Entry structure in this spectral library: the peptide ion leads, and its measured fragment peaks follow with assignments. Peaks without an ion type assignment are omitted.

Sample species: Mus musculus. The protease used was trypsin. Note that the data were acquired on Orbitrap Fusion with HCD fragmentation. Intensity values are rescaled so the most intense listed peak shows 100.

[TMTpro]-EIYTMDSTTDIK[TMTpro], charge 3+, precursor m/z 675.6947
104.05 (18.9) immonium M / 136.08 (21.6) immonium Y / 247.07 (9.3) internal MD / 305.21 (15.2) cleaved tag / 348.12 (13.0) internal TMD / 434.26 (27.7) b1 /
451.32 (100.0) y1 / 519.35 (5.6) a2 / 547.34 (41.3) b2 / 564.41 (40.9) y2 / 679.43 (30.9) y3 / 682.41 (5.7) a3 /
710.41 (62.4) b3 / 780.48 (26.7) y4 / 793.44 (27.4) b4-H2O / 811.45 (57.4) b4 / 924.49 (6.4) b5-H2O / 942.49 (11.8) b5 /
1057.52 (30.2) b6 / 1126.55 (6.6) b7-H2O / 1144.55 (8.6) b7
Estimated confidence: 99%

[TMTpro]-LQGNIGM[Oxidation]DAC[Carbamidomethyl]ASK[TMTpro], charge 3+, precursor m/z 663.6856
205.06 (15.2) internal GM[Oxidation] / 232.08 (9.9) internal AC[Carbamidomethyl] / 263.07 (15.7) internal M[Oxidation]D / 305.22 (23.9) cleaved tag / 320.09 (27.7) internal GM[Oxidation]D / 418.30 (39.5) b1 /
451.32 (78.9) y1 / 538.35 (85.9) y2 / 546.36 (29.1) b2 / 609.39 (65.5) y3 / 689.43 (11.3) a4 / 717.42 (100.0) b4 /
769.42 (47.2) y4 / 802.51 (15.3) a5 / 830.51 (67.5) b5 / 840.46 (13.3) y5 / 887.53 (44.7) b6 / 955.48 (11.0) y6 /
1149.60 (11.8) b8
Estimated confidence: 99%

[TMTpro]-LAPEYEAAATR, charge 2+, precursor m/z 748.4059
112.09 (13.4) immonium R-NH3 / 175.12 (54.1) y1 / 305.22 (42.0) cleaved tag / 390.31 (35.5) a1 / 418.24 (14.1) y4 / 418.30 (70.8) b1 /
489.28 (52.5) y5 / 489.34 (80.3) b2 / 519.21 (19.3) internal PEYE / 590.25 (24.3) internal PEYEA / 715.43 (28.8) b4 / 781.38 (52.4) y7 /
990.45 (18.8) y9-NH3 / 1007.48 (100.0) y9 / 1078.52 (86.3) y10
Estimated confidence: 99%